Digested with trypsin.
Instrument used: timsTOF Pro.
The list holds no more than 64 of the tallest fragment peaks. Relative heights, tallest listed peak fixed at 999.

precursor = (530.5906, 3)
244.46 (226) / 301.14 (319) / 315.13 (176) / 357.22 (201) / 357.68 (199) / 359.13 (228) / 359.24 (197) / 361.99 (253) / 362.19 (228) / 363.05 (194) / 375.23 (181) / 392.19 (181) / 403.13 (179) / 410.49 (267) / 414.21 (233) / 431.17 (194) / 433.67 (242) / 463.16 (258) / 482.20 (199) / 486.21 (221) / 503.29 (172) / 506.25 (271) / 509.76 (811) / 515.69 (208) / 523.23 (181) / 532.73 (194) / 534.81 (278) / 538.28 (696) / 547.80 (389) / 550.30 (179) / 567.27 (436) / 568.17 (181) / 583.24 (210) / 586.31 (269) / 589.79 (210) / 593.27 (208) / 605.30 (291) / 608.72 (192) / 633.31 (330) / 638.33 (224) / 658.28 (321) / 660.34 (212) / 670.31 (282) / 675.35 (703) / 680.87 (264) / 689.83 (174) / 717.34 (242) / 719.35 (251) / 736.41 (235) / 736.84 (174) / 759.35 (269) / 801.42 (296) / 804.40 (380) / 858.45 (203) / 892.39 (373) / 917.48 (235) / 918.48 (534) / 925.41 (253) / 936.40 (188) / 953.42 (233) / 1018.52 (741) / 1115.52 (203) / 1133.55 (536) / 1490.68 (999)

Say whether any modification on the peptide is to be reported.
Negative.

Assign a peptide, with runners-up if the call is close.
VGGGWDTLEHYLDK
Chance of being right: 99%

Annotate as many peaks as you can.
1490.68 is y13, 509.76 is y8++, 1018.52 is y8, 675.35 is y5, 538.28 is y4, 1133.55 is y9, 567.27 is y9++, 804.40 is y6, 717.34 is y12++, 917.48 is y7, 414.21 is internal HYL, 359.13 is internal GWD, 1115.52 is y9-H2O, 357.22 is y3-H2O, 736.84 is y13-H2O++

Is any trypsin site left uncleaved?
It has none.

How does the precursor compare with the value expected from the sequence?
-1.4 ppm, based on a calculated m/z of 530.5913.

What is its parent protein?
GAS2-like protein 1 (GAS2L1, Q99501), residues 257 to 270.